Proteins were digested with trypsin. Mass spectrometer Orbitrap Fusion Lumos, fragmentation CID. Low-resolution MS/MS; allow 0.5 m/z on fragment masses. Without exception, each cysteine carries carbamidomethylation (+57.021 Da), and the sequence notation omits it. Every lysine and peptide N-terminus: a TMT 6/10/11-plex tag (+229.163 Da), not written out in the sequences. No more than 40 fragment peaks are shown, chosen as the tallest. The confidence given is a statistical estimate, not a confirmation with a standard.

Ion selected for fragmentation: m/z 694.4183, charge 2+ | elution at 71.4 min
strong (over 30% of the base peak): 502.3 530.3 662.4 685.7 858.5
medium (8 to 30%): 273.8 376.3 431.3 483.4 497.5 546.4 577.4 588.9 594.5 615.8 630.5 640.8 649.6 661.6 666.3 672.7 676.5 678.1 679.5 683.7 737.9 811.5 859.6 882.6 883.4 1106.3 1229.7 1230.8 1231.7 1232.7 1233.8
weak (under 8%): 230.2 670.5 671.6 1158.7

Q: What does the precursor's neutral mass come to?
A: The neutral mass is 1386.822 Da, from (m/z − 1.00728) × 2.

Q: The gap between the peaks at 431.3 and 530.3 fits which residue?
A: The distance between the peaks is 99.0, which fits the residue mass of valine (V), 99.1.

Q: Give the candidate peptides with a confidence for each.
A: SNVPAISNK
Confidence: 95%

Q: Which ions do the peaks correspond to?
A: y(1) (376.3), b(2) (431.3), a(3) (502.3), b(3) (530.3), y(3) (577.4), a(5) (670.5), parent-H2O++ (685.7), b(6) (811.5), y(6) (858.5), y(6) M+1 (859.6)

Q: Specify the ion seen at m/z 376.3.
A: That's y(1) at m/z 376.3, in other words the last residue (K), charge 1+.